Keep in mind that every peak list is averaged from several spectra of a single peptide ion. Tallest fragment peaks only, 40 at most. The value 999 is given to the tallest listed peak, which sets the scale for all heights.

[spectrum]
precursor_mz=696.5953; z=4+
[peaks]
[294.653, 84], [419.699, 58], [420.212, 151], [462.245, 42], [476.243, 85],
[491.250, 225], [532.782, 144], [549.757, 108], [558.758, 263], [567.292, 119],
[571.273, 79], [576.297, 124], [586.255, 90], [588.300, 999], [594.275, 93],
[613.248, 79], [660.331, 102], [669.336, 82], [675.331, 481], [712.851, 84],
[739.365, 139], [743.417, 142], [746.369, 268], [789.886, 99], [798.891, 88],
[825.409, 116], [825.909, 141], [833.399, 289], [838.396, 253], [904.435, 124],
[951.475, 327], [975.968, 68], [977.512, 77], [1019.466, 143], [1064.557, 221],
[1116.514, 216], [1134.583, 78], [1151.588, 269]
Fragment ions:
420.212 y4
491.250 y5
588.300 y6
294.653 y6++
675.331 y7
746.369 y8
833.399 y9
904.435 y10
1019.466 y11
1116.514 y12
558.758 y12++
594.275 y13++
838.396 b8
419.699 b8++
951.475 b9
476.243 b9++
1064.557 b10
532.782 b10++
1151.588 b11
576.297 b11++
669.336 b12++
712.851 b13++
798.891 b15++
975.968 b19++
571.273 y6-NH3
549.757 y12-H2O++
567.292 b11-H2O++
660.331 b12-H2O++
739.365 b14-H2O++
789.886 b15-H2O++
825.409 b16-H2O++
825.909 b16-H2O++ iso1
First choice: KPHTSTADLLSWSATAPDASASPAASSR
Estimated confidence: 0.99
PTMs: none
Formula: C118H187N35O43
Theoretical neutral mass: 2782.3522 Da
Intensity explained: 92%

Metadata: Biological source: Zea mays. Fragmentation method: CID.